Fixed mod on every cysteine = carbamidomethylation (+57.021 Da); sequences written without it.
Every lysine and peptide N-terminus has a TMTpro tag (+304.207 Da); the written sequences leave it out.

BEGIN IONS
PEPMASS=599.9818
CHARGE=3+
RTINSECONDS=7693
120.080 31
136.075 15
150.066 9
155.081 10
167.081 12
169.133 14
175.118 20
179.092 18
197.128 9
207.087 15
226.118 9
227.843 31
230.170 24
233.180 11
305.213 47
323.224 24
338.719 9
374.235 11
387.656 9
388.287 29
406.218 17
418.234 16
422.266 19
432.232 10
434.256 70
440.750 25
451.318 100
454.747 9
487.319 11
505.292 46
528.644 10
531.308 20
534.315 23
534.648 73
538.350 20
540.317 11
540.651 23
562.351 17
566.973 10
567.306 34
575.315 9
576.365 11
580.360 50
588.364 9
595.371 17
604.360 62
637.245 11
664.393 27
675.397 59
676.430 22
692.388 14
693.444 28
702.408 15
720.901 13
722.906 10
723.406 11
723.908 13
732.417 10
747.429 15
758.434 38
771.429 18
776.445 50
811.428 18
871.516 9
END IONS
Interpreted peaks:
* 451.318 = y1 +K
* 538.350 = y2 +S
* 595.371 = y3 +G
* 434.256 = b1 +E
* 505.292 = b2 +A
* 604.360 = b3 +V
* 675.397 = b4 +A
* 776.445 = b5 +T
* 664.393 = y4-H3PO4
* 811.428 = y5-H3PO4
* 406.218 = y5-H3PO4^2
* 758.434 = b5-H2O
* 871.516 = b6-H2O
* 576.365 = a3
* 305.213 = intact tag
Matches:
  EAVATIM(ox)S(ph)GSK - 99%
Modified residues: oxidation on M7 and phosphorylation on S8 | Formula: C61[13C]14H131N14[15N]4O27PS | Calculated mass: 1796.9240 Da | Precursor error: -0.3 ppm | Explained intensity: 41% | Bonds covered: 8 of 10 | Order taken from the database: I6-S8

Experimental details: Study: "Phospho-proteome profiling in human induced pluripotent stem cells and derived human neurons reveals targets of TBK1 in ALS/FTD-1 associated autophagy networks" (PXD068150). Sample from Homo sapiens. The study identifies TBK1 phosphorylation targets linked to ALS/FTD by comparing isogenic induced pluripotent stem cell lines with different TBK1 genotypes, both as proliferating stem cells and as induced excitatory neurons. Samples were multiplexed with TMTpro 18-plex labels and analysed by phosphoproteomics normalised to protein abundance. Sample conditions: method: TMTpro 18-plex, Orbitrap HCD MS2. The peptides come from proteins digested with trypsin. Fragmentation technique: HCD.